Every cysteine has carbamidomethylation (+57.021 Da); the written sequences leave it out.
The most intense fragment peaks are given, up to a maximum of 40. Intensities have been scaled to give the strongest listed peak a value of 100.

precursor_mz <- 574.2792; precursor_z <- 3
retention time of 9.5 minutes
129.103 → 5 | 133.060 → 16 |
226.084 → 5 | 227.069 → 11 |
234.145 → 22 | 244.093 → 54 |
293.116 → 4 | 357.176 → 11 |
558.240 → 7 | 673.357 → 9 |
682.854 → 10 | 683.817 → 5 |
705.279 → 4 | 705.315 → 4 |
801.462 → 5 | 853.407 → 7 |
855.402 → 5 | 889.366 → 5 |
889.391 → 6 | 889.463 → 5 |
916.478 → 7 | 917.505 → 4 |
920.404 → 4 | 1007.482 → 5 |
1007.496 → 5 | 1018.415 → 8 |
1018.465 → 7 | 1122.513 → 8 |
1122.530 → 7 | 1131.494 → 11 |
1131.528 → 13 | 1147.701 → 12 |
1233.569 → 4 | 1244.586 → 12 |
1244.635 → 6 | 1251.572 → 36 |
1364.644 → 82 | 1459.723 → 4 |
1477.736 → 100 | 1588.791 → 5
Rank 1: DQILEDQNRPYDSK
Assignment confidence: 90%
Mods: none | Theoretical neutral mass: 1719.8064 Da | Mass error: +5.4 ppm | Explained intensity: 65% | Bonds covered: 6 of 13 | Measured neutral mass: 1719.816 Da | Stretches of unproven order: D1-Q2, Q7-D12, S13-K14
Assignments:
| m/z | ion |
|---|---|
| 129.103 | y1-H2O |
| 226.084 | b2-H2O |
| 227.069 | b2-NH3 |
| 234.145 | y2 |
| 244.093 | b2 |
| 357.176 | b3 |
| 1007.496 | y8 |
| 1122.513 | y9 |
| 1233.569 | y10-H2O |
| 1251.572 | y10 |
| 1364.644 | y11 |
| 1459.723 | y12-H2O |
| 1477.736 | y12 |
| 1588.791 | y13-NH3 |

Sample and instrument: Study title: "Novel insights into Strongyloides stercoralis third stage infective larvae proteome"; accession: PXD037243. This sample is of Strongyloides stercoralis origin. 10,000 iL3 lysed in RapiGest/TEAB with sonication; reduced (TCEP), alkylated (iodoacetamide), trypsin-digested, C18 cleanup. Micro-LC (Halo C18) and nano-LC (PepMap C18) with TripleTOF 5600+ DDA; searched with ProteinPilot/Mascot against S. stercoralis UniProt. Recorded for this sample: material: infective third-stage larvae (iL3); time: 3 days agar plate culture; extract: RapiGest SF in TEAB lysate, tryptic digest. Peptides were produced with trypsin as the protease. Data acquired on TripleTOF 5600.